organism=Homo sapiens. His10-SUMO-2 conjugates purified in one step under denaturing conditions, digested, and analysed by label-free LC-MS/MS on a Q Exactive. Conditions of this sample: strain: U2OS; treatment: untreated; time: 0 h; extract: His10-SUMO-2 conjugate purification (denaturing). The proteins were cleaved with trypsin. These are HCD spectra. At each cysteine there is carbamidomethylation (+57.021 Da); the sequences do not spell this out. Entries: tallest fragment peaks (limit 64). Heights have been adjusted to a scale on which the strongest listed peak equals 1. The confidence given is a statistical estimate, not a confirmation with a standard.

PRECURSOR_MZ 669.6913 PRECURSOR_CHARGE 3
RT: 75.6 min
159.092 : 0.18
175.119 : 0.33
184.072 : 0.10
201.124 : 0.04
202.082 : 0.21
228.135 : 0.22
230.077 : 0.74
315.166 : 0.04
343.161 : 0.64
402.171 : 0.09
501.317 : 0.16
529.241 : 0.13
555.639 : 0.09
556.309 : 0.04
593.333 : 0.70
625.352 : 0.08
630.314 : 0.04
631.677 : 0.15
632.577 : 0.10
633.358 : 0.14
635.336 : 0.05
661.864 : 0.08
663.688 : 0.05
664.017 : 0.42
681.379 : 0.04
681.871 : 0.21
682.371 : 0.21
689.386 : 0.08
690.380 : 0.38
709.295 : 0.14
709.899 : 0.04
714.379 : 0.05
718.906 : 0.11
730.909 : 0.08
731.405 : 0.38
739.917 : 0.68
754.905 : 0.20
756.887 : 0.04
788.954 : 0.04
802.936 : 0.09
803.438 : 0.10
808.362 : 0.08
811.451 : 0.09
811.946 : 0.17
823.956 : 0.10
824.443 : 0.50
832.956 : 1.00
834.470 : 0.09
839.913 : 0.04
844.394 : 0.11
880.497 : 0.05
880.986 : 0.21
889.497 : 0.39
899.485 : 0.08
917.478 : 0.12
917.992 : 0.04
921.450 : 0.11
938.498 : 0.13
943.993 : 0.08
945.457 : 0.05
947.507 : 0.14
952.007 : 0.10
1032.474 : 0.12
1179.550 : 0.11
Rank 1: NDLWVNPLRYYLRER (confidence 99%)
Modified residues: none
Elemental formula: C92H139N27O24
Theoretical neutral mass: 2006.0486 Da
Error: +1.7 ppm
Matched intensity: 70%
From protein: Testis-specific Y-encoded-like protein 2 (TSPYL2, Q9H2G4)
Protein positions: 385-399
Observed mass: 2006.052 Da
Marked peaks: y(12)++ 832.956 | b(2) 230.077 | y(13)+++ 593.333 | y(11)++ 739.917 | b(3) 343.161 | y(12)-NH3++ 824.443 | precursor-NH3+++ 664.017 | y(13)++ 889.497 | y(11)-NH3++ 731.405 | y(10)++ 690.380 | y(1) 175.119 | y(13)-NH3++ 880.986 | a(2) 202.082 | y(10)-NH3++ isotope 682.371 | y(10)-NH3++ 681.871 | imm. W 159.092 | y(14)+++ 631.677 | y(9)++ 633.358 | y(14)-NH3++ 938.498 | b(4) 529.241 | y(12)-H2O++ 823.956 | y(12)+++ 555.639 | y(11)-H2O++ 730.909 | precursor-H2O+++ 663.688 | y(13)-H2O++ 880.497 | y(10)-H2O++ 681.379 | a(3) 315.166